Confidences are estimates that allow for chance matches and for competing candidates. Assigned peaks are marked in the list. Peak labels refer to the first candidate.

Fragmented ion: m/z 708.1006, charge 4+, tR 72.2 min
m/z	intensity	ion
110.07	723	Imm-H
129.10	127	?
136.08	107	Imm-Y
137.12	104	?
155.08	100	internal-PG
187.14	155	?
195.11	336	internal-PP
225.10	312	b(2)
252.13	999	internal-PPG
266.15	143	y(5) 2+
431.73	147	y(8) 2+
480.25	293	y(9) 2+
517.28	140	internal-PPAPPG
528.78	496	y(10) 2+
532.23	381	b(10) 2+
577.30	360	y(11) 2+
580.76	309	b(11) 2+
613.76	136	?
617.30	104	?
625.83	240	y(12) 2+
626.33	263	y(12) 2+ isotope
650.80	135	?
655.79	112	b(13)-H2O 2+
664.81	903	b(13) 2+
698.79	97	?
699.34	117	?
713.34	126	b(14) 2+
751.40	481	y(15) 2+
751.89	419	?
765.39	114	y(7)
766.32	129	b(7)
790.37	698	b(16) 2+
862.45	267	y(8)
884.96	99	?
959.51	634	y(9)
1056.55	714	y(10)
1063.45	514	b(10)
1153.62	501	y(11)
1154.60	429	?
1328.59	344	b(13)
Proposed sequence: HSYPGSHPAEPPAPPGPPPPPPHEGLGR 0.90
Modified residues: none | Formula: C129H185N37O36 | Source protein: Protein ELFN1 (ELFN1, P0C7U0) | Location: 705-732 | Organism: Homo sapiens | Precursor neutral mass: 2828.373 Da | Stretches of unproven order: H1-S2, Y3-H7, P8-E10, P12-A13, P15-G16, P22-H23, E24-R28

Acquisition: The sample originates from Homo sapiens. Subcellular fractionation (cytosol, nucleus, chromatin); SILAC light/medium/heavy mixed 1:1:1; methanol/chloroform precipitation; Lys-C/trypsin digestion; peptide fractionation into 12 fractions; EASY nLC-II C18 100 min gradient; Q Exactive top-10 HCD DDA. Sample details: material: cultured cells; method: SILAC triplex (light, medium, heavy), Q Exactive HCD DDA; mixed cell types: embryonic stem cells, embryonic stem cell-derived MSC, bone marrow-derived MSC; extract: cytosolic protein fraction; fraction: 7. The protease here was trypsin. Fragmentation was done with HCD.